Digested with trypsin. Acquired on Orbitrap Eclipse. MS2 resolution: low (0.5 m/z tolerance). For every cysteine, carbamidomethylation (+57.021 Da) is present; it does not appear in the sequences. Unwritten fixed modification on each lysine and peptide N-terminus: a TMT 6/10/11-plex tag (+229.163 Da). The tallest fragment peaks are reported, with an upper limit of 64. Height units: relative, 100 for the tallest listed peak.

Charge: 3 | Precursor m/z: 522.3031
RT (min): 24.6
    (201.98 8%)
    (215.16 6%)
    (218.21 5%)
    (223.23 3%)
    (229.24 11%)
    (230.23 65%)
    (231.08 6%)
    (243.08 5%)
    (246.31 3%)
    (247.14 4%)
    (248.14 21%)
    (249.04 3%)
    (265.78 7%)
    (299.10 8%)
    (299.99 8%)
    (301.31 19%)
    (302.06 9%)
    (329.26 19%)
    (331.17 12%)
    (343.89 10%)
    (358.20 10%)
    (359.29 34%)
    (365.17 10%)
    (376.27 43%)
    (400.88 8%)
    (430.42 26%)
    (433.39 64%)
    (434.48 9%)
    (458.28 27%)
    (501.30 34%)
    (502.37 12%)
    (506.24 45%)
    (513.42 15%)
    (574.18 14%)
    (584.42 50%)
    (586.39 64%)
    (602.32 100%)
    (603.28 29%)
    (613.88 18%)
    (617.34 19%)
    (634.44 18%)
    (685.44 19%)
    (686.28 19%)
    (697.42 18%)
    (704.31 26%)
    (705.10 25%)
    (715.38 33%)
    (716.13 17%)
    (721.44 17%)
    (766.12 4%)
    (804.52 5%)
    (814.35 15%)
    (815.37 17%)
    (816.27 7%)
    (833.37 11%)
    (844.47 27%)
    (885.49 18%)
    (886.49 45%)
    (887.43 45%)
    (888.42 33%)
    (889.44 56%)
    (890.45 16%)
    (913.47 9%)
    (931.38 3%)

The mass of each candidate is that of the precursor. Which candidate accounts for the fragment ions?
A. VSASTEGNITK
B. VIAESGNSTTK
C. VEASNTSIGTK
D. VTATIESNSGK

Answer D: VTATIESNSGK. b and y ions with a match: 6 for A, 3 for B, 3 for C and 11 for D.

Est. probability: 0.99
What each peak is: 376.27 (y1 +K); 433.39 (y2 +G); 634.44 (y4 +NS); 721.44 (y5 +S); 329.26 (b1 +V); 430.42 (b2 +T); 501.30 (b3 +A); 602.32 (b4 +T); 715.38 (b5 +I); 844.47 (b6 +E); 931.38 (b7 +S); 617.34 (y4-NH3); 833.37 (y6-NH3); 697.42 (b5-H2O); 913.47 (b7-H2O); 586.39 (b10-H2O^2); 301.31 (a1); 358.20 (b5^2 or y1-H2O); 434.48 (y2 iso1); 502.37 (b3 iso1); 603.28 (b4 iso1)